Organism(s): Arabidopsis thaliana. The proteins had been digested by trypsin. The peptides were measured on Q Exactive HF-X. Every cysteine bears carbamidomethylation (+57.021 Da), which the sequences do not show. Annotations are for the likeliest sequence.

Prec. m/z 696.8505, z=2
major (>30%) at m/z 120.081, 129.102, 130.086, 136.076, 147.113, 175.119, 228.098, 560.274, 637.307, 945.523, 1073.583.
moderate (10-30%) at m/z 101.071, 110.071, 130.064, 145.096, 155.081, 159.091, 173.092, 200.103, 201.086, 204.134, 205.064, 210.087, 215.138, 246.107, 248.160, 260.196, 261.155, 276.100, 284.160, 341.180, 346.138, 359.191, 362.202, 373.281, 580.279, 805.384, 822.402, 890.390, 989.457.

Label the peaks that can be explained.
immonium Q = 101.071; y(1)-H2O+ = 129.102; y(1)-NH3+ = 130.086; a(2)+ = 145.096; y(1)+ = 147.113; b(2)-H2O+ = 155.081; b(2)+ = 173.092; y(2)+ = 260.196; internal AM[+15.9949]G = 276.100; y(3)+ = 373.281; y(8)+ = 945.523; y(10)+ = 1073.583

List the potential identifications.
TAM[+15.9949]GASEEQVLLK
Confidence: 0.90

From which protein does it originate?
Nucleolar GTP-binding protein 1 (At1g50920, Q9C6I8), residues 317 to 329; number of other genes with the same peptide: 1.